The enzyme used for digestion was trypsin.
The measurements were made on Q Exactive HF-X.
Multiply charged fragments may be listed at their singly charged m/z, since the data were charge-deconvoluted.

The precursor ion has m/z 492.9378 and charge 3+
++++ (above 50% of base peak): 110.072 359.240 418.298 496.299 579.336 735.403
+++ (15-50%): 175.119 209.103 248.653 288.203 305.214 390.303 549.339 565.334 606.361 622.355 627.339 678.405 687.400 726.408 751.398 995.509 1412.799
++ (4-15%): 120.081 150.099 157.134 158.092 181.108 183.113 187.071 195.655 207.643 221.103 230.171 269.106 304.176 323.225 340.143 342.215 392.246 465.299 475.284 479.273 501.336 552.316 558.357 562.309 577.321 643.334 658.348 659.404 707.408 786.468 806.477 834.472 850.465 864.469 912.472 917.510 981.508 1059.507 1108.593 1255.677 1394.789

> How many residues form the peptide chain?
Length: 10 residues.

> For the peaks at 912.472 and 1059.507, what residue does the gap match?
That is a gap of 147.035, so it matches methionine (M) with oxidation (residue mass 147.035).

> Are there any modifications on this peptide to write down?
Yes. Present: a TMTpro tag on the N-terminus and oxidation on M2.

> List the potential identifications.
[TMTpro]-IM[Oxidation]GEVMHALR - 98%

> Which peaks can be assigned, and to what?
Imm-H = 110.072; y1-NH3+ = 158.092; y1+ = 175.119; int(HA-CO) = 181.108; int(GE) = 187.071; int(HA) = 209.103; y4++ = 248.653; int(MH) = 269.106; y2+ = 288.203; tag ion = 305.214; int(MHA) = 340.143; y3-NH3+ = 342.215; y3+ = 359.240; a1+ = 390.303; b1+ = 418.298; y4-NH3+ = 479.273; y4+ = 496.299; b2-CH4SO+ = 501.336; b3-CH4SO+ = 558.357; b2+ = 565.334; b3+ = 622.355; y5+ = 627.339; b4-CH4SO+ = 687.400; y6+ = 726.408; b4+ = 751.398; b5-CH4SO+ = 786.468; b5+ = 850.465; y8+ = 912.472; b6-CH4SO+ = 917.510; b6+ = 981.508; y9-CH4SO+ = 995.509; y9+ = 1059.507

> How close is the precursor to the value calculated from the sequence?
m/z (calc) = 492.9377; error = +0.2 ppm.